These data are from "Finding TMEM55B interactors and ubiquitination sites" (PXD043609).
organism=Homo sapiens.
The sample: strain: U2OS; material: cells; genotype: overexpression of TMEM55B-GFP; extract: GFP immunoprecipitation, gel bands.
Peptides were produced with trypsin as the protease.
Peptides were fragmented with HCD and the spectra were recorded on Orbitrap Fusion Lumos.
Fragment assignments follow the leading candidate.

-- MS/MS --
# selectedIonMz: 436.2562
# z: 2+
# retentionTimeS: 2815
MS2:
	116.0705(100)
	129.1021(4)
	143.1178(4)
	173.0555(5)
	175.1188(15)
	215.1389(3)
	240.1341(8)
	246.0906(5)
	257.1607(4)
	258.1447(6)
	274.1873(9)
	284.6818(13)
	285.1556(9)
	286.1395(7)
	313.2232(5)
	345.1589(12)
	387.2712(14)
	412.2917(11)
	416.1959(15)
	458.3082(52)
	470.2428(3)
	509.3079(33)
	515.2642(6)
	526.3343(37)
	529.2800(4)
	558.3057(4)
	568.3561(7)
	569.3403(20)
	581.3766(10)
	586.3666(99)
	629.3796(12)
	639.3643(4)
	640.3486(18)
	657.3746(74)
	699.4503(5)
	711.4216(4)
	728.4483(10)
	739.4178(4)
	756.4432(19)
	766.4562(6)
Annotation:
173.0555: b2
175.1188: y1
257.1607: y2-NH3
258.1447: a3
274.1873: y2
286.1395: b3
387.2712: y3
458.3082: y4
569.3403: y5-NH3
586.3666: y5
699.4503: y6
Sequences that fit: {"DGIQALVR": "90%"}
Error: +6.3 ppm; Matched intensity: 35%; Backbone bonds with an ion: 6 of 7; Organism: Homo sapiens